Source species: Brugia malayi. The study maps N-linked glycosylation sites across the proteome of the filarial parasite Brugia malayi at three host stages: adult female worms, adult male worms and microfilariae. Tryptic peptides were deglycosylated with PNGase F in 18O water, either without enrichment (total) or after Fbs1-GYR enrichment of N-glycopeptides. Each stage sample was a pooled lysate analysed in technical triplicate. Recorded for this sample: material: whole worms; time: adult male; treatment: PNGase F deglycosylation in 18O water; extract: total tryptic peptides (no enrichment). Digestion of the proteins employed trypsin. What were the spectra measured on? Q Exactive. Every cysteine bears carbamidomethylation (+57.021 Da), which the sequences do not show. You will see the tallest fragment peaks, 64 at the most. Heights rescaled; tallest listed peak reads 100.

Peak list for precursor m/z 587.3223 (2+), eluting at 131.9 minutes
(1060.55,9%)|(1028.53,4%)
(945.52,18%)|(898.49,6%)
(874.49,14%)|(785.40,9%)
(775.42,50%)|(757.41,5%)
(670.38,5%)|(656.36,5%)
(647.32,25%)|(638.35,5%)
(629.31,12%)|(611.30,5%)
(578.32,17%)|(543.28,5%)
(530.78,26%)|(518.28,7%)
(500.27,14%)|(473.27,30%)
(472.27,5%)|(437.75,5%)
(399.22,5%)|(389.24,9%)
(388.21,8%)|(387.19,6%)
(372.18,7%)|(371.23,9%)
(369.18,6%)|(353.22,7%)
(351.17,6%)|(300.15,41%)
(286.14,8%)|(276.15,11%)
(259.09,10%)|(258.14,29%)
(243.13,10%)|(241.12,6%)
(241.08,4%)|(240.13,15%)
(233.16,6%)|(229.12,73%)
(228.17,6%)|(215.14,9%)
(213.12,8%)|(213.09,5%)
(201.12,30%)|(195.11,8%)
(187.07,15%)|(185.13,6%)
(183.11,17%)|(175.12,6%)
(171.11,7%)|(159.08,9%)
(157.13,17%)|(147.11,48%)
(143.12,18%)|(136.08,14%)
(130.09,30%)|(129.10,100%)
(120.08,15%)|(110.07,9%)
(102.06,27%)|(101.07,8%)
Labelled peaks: 102.06 is E immonium, 129.10 is y1-H2O, 130.09 is y1-NH3, 143.12 is int. AV-CO, 147.11 is y1, 159.08 is int. DA-CO, 171.11 is int. AV, 187.07 is int. DA, 201.12 is a2, 215.14 is int. EL-CO, 228.17 is int. VK, 229.12 is b2, 241.08 is int. EE-H2O, 243.13 is int. EL, 258.14 is y2-H2O, 259.09 is int. EE, 276.15 is y2, 286.14 is int. DAV, 300.15 is b3, 369.18 is int. KEE-H2O, 371.23 is y3-H2O, 372.18 is int. EEL, 387.19 is int. KEE, 388.21 is y6²⁺, 389.24 is y3, 399.22 is b4, 437.75 is y7²⁺, 473.27 is y8²⁺, 500.27 is y4-H2O, 518.28 is y4, 530.78 is y9²⁺, 578.32 is prec-H2O²⁺, 629.31 is y5-H2O, 638.35 is b6-H2O, 647.32 is y5, 656.36 is b6, 757.41 is y6-H2O, 775.42 is y6, 785.40 is b7, 874.49 is y7, 898.49 is b8, 945.52 is y8, 1060.55 is y9
Candidate sequences:
1. LDAVKEELEK: confident, 99%
Modifications: none
Chemical formula: C51H88N12O19
Theoretical neutral mass: 1172.6289 Da
Precursor mass error: +1.0 ppm
Intensity explained: 82%
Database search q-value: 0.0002
Organism: Brugia malayi
Order not fixed by the main ion series: none